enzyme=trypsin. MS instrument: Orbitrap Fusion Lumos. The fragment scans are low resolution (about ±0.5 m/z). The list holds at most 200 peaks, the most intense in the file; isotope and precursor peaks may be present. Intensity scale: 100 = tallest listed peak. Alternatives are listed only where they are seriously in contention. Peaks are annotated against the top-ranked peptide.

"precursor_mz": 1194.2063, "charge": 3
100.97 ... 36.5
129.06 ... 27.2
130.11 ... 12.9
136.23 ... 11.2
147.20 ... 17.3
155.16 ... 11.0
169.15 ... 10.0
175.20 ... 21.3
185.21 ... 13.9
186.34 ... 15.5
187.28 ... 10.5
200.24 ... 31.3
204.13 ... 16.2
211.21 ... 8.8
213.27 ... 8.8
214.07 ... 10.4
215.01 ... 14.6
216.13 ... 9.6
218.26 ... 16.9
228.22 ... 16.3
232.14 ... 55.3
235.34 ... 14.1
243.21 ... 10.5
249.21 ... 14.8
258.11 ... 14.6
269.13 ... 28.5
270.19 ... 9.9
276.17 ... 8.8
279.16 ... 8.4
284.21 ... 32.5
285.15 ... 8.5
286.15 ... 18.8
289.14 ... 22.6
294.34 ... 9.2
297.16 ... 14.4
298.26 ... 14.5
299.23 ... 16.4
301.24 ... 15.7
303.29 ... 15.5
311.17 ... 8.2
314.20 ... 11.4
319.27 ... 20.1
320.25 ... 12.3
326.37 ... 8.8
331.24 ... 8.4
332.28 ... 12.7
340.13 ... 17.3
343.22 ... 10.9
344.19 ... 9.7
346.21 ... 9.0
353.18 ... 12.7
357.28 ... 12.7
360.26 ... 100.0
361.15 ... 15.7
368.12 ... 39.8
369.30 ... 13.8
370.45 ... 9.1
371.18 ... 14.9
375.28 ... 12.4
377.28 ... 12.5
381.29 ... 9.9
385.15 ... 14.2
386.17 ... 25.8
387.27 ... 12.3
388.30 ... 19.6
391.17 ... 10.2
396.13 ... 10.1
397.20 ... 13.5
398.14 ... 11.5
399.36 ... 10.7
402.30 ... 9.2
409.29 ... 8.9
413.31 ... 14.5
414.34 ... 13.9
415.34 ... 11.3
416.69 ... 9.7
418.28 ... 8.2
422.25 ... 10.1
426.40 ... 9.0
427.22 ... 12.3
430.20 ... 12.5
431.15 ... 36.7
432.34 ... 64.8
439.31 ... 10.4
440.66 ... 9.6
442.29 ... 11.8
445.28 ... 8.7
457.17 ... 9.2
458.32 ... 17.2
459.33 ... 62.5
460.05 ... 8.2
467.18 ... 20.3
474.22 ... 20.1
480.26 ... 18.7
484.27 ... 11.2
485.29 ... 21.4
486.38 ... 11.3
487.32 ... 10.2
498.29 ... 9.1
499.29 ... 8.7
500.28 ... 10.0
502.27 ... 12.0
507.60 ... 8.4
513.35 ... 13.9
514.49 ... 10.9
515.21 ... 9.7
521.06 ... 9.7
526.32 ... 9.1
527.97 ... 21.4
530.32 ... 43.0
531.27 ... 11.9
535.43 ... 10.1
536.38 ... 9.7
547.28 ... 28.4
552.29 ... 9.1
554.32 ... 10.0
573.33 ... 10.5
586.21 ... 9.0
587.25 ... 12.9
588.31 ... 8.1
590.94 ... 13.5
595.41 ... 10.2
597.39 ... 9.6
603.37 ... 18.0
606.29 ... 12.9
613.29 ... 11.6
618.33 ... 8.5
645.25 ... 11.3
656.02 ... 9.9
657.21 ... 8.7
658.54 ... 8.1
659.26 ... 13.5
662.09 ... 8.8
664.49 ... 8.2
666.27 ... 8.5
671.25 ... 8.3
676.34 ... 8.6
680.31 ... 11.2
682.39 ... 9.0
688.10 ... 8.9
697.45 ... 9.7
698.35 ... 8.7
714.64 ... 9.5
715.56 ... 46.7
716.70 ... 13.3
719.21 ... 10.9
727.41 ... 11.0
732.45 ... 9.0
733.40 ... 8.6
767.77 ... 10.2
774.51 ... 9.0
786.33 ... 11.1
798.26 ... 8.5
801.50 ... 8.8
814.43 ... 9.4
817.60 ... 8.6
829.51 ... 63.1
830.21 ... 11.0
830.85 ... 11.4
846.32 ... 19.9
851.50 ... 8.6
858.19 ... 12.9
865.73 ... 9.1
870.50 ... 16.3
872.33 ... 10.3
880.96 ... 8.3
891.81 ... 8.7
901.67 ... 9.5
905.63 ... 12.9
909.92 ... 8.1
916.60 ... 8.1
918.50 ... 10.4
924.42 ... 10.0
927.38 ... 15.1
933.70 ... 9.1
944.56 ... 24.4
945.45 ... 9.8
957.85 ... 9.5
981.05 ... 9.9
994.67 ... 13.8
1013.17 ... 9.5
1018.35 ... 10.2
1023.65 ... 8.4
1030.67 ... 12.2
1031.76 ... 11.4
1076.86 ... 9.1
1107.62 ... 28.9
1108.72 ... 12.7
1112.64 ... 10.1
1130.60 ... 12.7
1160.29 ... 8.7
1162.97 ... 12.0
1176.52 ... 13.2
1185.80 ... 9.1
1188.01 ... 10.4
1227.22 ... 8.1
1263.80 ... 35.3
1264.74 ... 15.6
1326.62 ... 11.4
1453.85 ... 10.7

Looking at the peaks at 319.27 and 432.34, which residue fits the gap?
Subtraction gives 113.07, which matches the residue mass of leucine or isoleucine (L/I) (113.08).

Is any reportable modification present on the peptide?
Yes. The peptide carries the following: carbamidomethylation on C2 and carbamidomethylation on C6.

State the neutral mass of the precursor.
By the relation M = (m/z − 1.00728) × 3, M is 3579.597 Da.

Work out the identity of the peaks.
imm(Y) = 136.23, y1 = 147.20, y2-H2O = 200.24, a2 = 204.13, y2 = 218.26, b2 = 232.14, y3 = 319.27, b3-NH3 = 343.22, b3 = 360.26, b3 isotope = 361.15, y4 = 432.34, b4-NH3 = 442.29, b4 = 459.33, b5 = 530.32, b5 isotope = 531.27, y6 = 618.33, y7 = 715.56, y7 isotope = 716.70, y8 = 829.51, y9 = 944.56, y9 isotope = 945.45, y10 = 1107.62, y10 isotope = 1108.72, y21++ = 1130.60, y12 = 1263.80, y12 isotope = 1264.74

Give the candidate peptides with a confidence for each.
{"AC[Carbamidomethyl]QVAC[Carbamidomethyl]SEWNDIRDEVGNNVGVYDNPADLTAK": "99%"}

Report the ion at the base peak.
You are looking at b3 at m/z 360.26, which corresponds to the first 3 residues (ACQ), charge 1+.

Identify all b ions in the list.
b2, b3, b4 and b5.

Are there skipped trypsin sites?
Cleavage was missed after R13, for a total of 1.